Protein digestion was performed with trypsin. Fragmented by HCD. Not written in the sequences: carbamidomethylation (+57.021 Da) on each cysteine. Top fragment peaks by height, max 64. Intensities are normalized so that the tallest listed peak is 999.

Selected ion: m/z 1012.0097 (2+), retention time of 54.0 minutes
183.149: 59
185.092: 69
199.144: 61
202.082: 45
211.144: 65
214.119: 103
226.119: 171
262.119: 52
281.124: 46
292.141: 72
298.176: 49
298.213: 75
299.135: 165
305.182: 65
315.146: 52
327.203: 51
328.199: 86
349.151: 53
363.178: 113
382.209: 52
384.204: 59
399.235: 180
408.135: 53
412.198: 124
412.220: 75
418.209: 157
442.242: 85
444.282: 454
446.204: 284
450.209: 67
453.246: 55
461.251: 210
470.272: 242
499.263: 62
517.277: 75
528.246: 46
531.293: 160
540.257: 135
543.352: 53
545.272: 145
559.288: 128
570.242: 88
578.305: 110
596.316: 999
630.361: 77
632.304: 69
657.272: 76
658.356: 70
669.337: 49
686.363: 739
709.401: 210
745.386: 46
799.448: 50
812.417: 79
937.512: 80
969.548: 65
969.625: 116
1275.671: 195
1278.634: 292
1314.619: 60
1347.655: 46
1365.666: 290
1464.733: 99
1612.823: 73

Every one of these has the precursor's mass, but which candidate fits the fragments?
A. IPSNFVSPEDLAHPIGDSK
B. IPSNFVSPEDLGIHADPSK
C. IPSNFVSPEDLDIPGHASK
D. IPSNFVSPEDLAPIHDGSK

C.

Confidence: 99%
Identified fragments:
183.15	a2
211.14	b2
281.12	int(PSN-H2O)
292.14	int(PGH)
298.18	b3
299.14	int(PSN)
305.18	y3
349.15	int(SNF)
363.18	int(PGHA)
412.22	b4
442.24	y4
446.20	int(PSNF)
450.21	int(PGHAS)
499.26	y5
531.29	a5
545.27	int(PSNFV)
559.29	b5
570.24	int(PEDLD)
578.31	y6-H2O
596.32	y6
630.36	a6
632.30	int(PSNFVS)
658.36	b6
709.40	y7
745.39	b7
937.51	y9
1278.63	y12
1314.62	b12
1347.66	y13-H2O
1365.67	y13
1464.73	y14